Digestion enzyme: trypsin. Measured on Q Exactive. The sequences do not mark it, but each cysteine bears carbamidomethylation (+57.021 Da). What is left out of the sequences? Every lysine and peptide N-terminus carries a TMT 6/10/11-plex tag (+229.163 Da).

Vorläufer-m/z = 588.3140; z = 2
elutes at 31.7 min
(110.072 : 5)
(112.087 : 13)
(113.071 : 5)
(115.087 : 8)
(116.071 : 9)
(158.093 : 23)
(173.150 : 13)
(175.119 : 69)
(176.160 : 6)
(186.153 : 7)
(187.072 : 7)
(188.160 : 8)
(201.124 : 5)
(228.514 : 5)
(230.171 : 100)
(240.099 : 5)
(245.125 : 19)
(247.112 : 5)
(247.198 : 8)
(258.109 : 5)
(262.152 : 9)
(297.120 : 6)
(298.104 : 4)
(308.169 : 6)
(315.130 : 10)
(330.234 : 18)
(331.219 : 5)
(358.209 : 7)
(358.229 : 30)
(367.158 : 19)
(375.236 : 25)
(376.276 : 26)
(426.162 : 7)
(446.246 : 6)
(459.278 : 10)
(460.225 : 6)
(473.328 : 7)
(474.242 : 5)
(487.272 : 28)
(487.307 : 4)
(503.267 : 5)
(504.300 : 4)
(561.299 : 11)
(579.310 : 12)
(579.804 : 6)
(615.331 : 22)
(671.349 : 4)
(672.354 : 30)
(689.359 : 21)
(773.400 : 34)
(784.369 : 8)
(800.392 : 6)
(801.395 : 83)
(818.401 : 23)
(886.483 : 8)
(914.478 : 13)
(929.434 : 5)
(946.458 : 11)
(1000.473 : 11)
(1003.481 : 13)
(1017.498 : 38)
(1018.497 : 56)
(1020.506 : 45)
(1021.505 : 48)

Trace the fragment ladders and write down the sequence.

The neutral mass is 1174.613 Da for the 2+ precursor at m/z 588.3140.

In the y series, reading runs from the C-terminus and begins at water plus a proton (19.018):
y1 175.119: +156.101 = R
y2 262.152: +87.033 = S
y3 375.236: +113.084 = L/I
y 561.299: +186.063 = possibly W, or A + D, or E + G (order not shown)
y 689.359: +128.060 = Q
y 818.401: +129.042 = E
MH+ exceeds the last y ion by 357.22, corresponding to Q with the terminal +229.16

b ladder (N-terminus first), start = proton (1.007):
b1 358.229: +357.222 = Q with the terminal +229.16
b2 487.272: +129.043 = E
b3 615.331: +128.059 = Q
b4 672.354: +57.023 = G
b5 801.395: +129.041 = E
b6 914.478: +113.083 = L/I
From: last b ion; to: whole peptide (MH+ - H2O); difference: 243.13 = possibly R + S (order not shown)

The matched peptide is QEQGEISR, calculated mass 1174.615 Da. The ladders do not distinguish L from I.

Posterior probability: 99%
What each peak is:
ion	m/z
y1+	175.119
y2+	262.152
y3+	375.236
y5+	561.299
y6+	689.359
y7+	818.401
b1+	358.229
b2+	487.272
b3+	615.331
b4+	672.354
b5+	801.395
b6+	914.478
y1-NH3+	158.093
y2-NH3+	245.125
y3-NH3+	358.209
y6-H2O+	671.349
y7-H2O+	800.392
b5-NH3+	784.369
a1+	330.234
a2+	459.278
a5+	773.400
a6+	886.483
prec-H2O++	579.310
prec-NH3++	579.804
int(GE)	187.072
int(IS)	201.124
int(EQ-H2O)	240.099
int(EQ)	258.109
int(EQG-H2O)	297.120
int(EQG)	315.130
imm R-NH3	112.087
whole tag	230.171